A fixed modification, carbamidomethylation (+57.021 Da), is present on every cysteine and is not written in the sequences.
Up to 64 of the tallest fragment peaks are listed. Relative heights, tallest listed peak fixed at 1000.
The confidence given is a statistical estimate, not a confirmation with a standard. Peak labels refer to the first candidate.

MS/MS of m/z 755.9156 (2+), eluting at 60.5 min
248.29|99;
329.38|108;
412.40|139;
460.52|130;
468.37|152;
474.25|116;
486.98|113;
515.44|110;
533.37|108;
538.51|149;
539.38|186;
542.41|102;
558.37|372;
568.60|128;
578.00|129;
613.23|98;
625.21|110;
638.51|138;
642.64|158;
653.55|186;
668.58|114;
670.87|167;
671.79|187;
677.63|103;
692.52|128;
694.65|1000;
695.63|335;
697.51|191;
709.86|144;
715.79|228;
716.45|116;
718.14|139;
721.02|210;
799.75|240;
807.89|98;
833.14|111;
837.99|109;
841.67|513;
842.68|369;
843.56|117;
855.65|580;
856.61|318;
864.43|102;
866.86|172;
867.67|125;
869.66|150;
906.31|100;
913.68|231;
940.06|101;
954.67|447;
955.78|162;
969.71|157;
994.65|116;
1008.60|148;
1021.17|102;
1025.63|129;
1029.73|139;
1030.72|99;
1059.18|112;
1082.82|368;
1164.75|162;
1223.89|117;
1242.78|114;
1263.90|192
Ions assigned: {"248.29": "y2 +TK", "460.52": "y4 +IV", "694.65": "y6 +PH", "841.67": "y7 +F", "954.67": "y8 +L", "1025.63": "y9 +A", "1082.82": "y10 +G", "1164.75": "b11", "1263.90": "b12 +V", "329.38": "y3-H2O", "468.37": "b5-H2O", "539.38": "b6-H2O", "695.63": "y6 iso1", "955.78": "y8 iso1"}
Possible peptides:
  LGEEGALFPHIVTK: very strong, 99%
PTMs: none
Monoisotopic mass: 1509.8191 Da
Mass error: -1.6 ppm
Share of listed intensity explained: 33%
Bond coverage: 8 of 13
Peptide ends: one end was not made by the enzyme
Residues whose order the peaks leave open: L1-E4, P9-H10, T13-K14

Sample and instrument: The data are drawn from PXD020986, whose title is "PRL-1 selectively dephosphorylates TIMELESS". Taxon: Drosophila melanogaster. Enzymatic digestion was performed using trypsin. The fragmentation method was CID, and the measurements were made on LTQ Orbitrap Elite. The fragment scans are low resolution (about ±0.5 m/z).